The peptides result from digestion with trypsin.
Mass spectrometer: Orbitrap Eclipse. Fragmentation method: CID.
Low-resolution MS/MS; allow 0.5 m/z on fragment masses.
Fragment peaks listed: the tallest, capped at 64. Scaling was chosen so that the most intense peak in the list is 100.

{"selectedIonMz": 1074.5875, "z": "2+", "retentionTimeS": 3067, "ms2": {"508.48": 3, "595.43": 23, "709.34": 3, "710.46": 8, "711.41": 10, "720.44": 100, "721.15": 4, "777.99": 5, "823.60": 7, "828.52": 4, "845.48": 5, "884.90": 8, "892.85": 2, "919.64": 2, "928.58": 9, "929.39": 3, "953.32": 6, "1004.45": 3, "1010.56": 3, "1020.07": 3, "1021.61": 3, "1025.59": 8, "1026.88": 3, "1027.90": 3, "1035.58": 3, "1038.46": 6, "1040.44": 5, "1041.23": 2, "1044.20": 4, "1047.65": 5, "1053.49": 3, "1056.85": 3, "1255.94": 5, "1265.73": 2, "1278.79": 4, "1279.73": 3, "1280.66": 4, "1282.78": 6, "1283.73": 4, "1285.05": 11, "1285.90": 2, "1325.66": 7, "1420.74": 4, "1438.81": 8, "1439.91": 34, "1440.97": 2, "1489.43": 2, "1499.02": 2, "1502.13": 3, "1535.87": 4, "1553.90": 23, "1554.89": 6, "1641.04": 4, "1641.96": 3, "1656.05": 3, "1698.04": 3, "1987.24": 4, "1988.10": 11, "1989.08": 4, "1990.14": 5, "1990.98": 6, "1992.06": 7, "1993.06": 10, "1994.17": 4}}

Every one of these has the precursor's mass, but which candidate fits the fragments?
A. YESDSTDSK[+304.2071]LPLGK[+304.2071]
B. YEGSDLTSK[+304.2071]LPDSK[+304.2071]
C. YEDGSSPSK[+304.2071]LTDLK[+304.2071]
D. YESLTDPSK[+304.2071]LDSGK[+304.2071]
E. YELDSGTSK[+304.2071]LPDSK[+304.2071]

It is D, YESLTDPSK[+304.2071]LDSGK[+304.2071]. Counting the matched b and y ions gives 5 for A, 3 for B, 5 for C, 18 for D and 3 for E.

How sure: 0.99
Peaks accounted for: y2 at 508.48; y3 at 595.43; b6 at 709.34; y4 at 710.46; y8^2+ at 720.44; y5 at 823.60; y10^2+ at 828.52; y12^2+ at 928.58; y6 at 1255.94; b9 at 1325.66; b10-H2O at 1420.74; b10 at 1438.81; y8 at 1439.91; y8 isotope at 1440.97; b11-H2O at 1535.87; b11 at 1553.90; y10 at 1656.05; b13 at 1698.04